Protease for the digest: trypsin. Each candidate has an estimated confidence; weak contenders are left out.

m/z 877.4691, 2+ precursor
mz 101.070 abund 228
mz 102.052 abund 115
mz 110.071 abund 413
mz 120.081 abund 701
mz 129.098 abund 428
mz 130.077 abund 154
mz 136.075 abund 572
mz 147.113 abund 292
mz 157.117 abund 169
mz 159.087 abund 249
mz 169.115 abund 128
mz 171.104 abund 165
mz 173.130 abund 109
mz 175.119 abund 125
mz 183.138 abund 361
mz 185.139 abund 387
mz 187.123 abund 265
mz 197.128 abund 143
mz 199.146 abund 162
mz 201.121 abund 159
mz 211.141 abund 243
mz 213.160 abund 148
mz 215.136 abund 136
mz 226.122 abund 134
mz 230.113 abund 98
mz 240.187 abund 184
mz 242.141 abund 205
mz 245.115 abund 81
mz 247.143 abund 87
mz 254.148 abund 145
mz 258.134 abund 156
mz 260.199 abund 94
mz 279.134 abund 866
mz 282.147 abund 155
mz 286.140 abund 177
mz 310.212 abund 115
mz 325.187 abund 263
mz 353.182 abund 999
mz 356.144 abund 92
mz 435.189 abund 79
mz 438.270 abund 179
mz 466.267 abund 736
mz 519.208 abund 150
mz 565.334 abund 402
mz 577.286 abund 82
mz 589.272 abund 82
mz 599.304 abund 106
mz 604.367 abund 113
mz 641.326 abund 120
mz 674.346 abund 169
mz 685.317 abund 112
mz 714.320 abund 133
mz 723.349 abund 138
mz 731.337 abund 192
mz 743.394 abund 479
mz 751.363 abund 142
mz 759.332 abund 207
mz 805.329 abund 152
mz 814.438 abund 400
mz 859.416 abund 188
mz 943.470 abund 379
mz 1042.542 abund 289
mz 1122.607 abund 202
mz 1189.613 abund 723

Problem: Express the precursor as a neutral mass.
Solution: Subtract 1.00728 from the m/z and multiply the result by 2: 1752.924 Da.

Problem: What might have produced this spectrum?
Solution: {"(pyro)-QGLALVFVEAPEEIQK": "98%"}

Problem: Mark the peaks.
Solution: {"y1": 147.113, "y6": 743.394, "y7": 814.438, "y8": 943.470, "y9": 1042.542, "y10": 1189.613, "b3": 282.147, "b4": 353.182, "b5": 466.267, "b6": 565.334, "a3": 254.148, "a4": 325.187, "a5": 438.270, "internal-PEE": 356.144, "immonium Q": 101.070, "immonium F": 120.081}

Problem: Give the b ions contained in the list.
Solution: b3, b4, b5 and b6.